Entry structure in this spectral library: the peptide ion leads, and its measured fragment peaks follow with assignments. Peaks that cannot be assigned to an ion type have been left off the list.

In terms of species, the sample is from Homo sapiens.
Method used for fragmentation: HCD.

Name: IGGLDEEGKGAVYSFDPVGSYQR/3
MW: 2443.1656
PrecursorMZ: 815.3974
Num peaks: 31
120.080 11 F immonium
136.075 25 Y immonium
143.117 5 a2
169.133 9 int. PV-CO
171.112 8 b2
175.118 9 y1
186.123 4 int. GK
197.128 4 int. PV
207.112 5 int. SF-CO
223.107 3 int. YS-CO
228.134 21 b3
229.118 3 int. LD
235.107 3 int. SF
245.076 3 int. DE
251.102 5 int. YS
263.102 4 int. FD
312.154 3 int. DPV
343.160 8 int. GGLD
350.133 5 int. SFD
403.710 16 y7^2+
456.244 5 b5
513.195 3 int. YSFD
553.270 7 y4
555.276 4 b12-NH3^2+
610.292 38 y5
709.361 15 y6
789.389 5 y7-NH3
806.413 100 y7
921.439 19 y8
956.466 4 b10
1068.505 7 y9
Posterior probability: 0.99